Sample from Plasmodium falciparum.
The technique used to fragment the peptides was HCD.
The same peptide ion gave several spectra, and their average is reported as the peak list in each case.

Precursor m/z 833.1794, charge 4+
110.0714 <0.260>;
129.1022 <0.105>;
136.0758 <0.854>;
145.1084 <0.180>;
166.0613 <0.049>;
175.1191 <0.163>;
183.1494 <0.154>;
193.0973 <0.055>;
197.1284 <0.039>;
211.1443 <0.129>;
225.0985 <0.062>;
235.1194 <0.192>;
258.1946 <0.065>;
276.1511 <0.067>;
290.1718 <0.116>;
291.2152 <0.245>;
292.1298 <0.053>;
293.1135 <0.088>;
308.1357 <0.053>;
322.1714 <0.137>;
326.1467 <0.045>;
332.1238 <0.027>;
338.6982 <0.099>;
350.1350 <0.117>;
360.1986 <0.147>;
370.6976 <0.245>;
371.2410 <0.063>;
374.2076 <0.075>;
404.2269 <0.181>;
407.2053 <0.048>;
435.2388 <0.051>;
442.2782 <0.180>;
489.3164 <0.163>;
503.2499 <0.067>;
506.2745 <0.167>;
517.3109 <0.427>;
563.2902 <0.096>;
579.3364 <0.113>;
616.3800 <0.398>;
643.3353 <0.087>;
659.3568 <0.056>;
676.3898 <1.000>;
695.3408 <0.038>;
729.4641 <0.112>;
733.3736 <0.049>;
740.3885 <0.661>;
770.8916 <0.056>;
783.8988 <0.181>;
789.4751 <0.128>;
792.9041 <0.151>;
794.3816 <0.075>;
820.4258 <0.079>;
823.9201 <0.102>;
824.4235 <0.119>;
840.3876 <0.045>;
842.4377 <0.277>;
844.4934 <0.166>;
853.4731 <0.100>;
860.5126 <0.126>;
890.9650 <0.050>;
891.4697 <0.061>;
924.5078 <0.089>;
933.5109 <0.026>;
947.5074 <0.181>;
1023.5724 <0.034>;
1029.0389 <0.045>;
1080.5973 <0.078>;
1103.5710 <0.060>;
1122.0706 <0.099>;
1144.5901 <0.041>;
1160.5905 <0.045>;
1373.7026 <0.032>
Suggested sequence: (+144.10)-TTGIVLDSGDGVSHTVPIYEGYALPHAIM(+15.99)R
Certainty: confident
Molecular formula: C145[13C]3H233N38[15N]O46S
Monoisotopic mass: 3328.6884 Da
Share of listed intensity explained: 87%
From protein: Actin-1 (ACT1, Q8I4X0)
Residues whose order the peaks leave open: T1-G3, S8-D10, V12-T15, I28-M29
Interpreted peaks: y1 = 175.1191, y3 = 435.2388, y4 = 506.2745, y5 = 643.3353, y5^2+ = 322.1714, y6 = 740.3885, y6^2+ = 370.6976, y7 = 853.4731, y8 = 924.5078, y10 = 1144.5901, y14^2+ = 823.9201, b3 = 404.2269, b4 = 517.3109, b5 = 616.3800, b6 = 729.4641, b7 = 844.4934, b10 = 1103.5710, b11 = 1160.5905, b15^2+ = 792.9041, b16^2+ = 842.4377, b17^2+ = 890.9650, b18^2+ = 947.5074, b19^2+ = 1029.0389, b21^2+ = 1122.0706, y3-64 = 371.2410, y4-64 = 442.2782, y5-64 = 579.3364, y5-64^2+ = 290.1718, y6-64 = 676.3898, y6-64^2+ = 338.6982, y7-64 = 789.4751, y8-64 = 860.5126, y9-64 = 1023.5724, y10-64 = 1080.5973, b14-18^2+ = 733.3736, b15-18^2+ = 783.8988, a4 = 489.3164, int. PI-28 = 183.1494, int. VP = 197.1284, int. PI = 211.1443, int. SH = 225.0985, int. PH = 235.1194, int. GYA = 292.1298, int. YE = 293.1135, int. SHT-18 = 308.1357, int. SHT = 326.1467, int. YEG-18 = 332.1238, int. YEG = 350.1350, int. PIY = 374.2076, int. PIYE = 503.2499, immonium H = 110.0714, immonium Y = 136.0758, tag ion = 145.1084, y14^2+ 13C = 824.4235, b17^2+ 13C = 891.4697